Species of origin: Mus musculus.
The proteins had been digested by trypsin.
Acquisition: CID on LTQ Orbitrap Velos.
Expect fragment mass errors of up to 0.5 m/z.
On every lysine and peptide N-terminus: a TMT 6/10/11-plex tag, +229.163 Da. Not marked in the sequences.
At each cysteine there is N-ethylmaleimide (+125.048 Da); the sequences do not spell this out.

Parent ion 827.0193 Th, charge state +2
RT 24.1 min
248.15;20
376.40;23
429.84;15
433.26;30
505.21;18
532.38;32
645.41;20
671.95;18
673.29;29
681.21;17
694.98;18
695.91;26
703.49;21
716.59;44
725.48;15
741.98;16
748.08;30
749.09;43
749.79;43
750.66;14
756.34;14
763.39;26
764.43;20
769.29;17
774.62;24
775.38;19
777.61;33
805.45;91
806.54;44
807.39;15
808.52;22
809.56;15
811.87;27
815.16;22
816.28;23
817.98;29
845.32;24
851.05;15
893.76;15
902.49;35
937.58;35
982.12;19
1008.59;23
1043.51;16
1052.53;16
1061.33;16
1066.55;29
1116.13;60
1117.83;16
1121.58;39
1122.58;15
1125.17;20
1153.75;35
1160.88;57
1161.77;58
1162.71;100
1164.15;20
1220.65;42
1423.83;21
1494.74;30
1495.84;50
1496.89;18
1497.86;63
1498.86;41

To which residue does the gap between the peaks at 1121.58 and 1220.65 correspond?
The gap equals 99.07 and corresponds to valine (V), which has a residue mass of 99.07.

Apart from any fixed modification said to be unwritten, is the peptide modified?
No, none to report.

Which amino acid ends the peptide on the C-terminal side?
Lysine [K].

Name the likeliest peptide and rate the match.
{"KEEYIVGK": "firm"}

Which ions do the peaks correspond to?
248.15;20 unknown
376.40;23 unknown
429.84;15 unknown
433.26;30 y2
505.21;18 unknown
532.38;32 y3
645.41;20 y4
671.95;18 unknown
673.29;29 unknown
681.21;17 unknown
694.98;18 unknown
695.91;26 unknown
703.49;21 unknown
716.59;44 b2
725.48;15 unknown
741.98;16 unknown
748.08;30 unknown
749.09;43 unknown
749.79;43 unknown
750.66;14 unknown
756.34;14 unknown
763.39;26 unknown
764.43;20 unknown
769.29;17 unknown
774.62;24 unknown
775.38;19 unknown
777.61;33 unknown
805.45;91 unknown
806.54;44 unknown
807.39;15 unknown
808.52;22 y5
809.56;15 y5 isotope
811.87;27 unknown
815.16;22 unknown
816.28;23 unknown
817.98;29 precursor-H2O^2+
845.32;24 unknown
851.05;15 unknown
893.76;15 unknown
902.49;35 unknown
937.58;35 y6
982.12;19 unknown
1008.59;23 b4
1043.51;16 unknown
1052.53;16 unknown
1061.33;16 unknown
1066.55;29 y7
1116.13;60 unknown
1117.83;16 unknown
1121.58;39 b5
1122.58;15 b5 isotope
1125.17;20 unknown
1153.75;35 unknown
1160.88;57 unknown
1161.77;58 unknown
1162.71;100 unknown
1164.15;20 unknown
1220.65;42 b6
1423.83;21 unknown
1494.74;30 unknown
1495.84;50 unknown
1496.89;18 unknown
1497.86;63 unknown
1498.86;41 unknown